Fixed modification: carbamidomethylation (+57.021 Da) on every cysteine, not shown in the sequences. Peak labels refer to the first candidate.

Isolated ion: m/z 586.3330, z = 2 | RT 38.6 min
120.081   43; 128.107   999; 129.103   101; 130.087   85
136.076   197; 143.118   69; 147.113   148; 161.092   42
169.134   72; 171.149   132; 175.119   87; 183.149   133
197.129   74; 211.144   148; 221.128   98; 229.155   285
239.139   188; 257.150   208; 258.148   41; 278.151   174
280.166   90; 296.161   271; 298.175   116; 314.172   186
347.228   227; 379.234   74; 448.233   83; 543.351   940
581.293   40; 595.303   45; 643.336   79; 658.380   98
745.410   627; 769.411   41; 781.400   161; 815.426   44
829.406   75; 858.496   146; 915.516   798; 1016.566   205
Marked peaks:
* 147.11 = y1 +K
* 347.23 = y3 +TV
* 543.35 = y5 +PV
* 658.38 = y6 +D
* 745.41 = y7 +S
* 858.50 = y8 +I
* 915.52 = y9 +G
* 1016.57 = y10 +T
* 257.15 = b2 +[Acetyl]-LT
* 314.17 = b3 +G
* 129.10 = y1-H2O
* 130.09 = y1-NH3
* 239.14 = b2-H2O
* 296.16 = b3-H2O
* 128.11 = a1
* 229.16 = a2
* 169.13 = int(PV-CO)
* 197.13 = int(PV)
* 258.15 = int(GIS)
* 280.17 = int(PVT-H2O)
* 298.18 = int(PVT)
Best hit: [Acetyl]-LTGISDPVTVK
Est. probability: 99%
Other contenders: none
Monoisotopic mass: 1170.6496 Da
Share of listed intensity explained: 77%
Bond coverage: 8 of 10
Protein: Noelin (OLFM1, Q99784)
Observed mass: 1170.651 Da
Stretches of unproven order: P7-V8, T9-V10

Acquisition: The sample analysed here came from Homo sapiens. The proteins underwent trypsin digestion. The fragments were produced by HCD.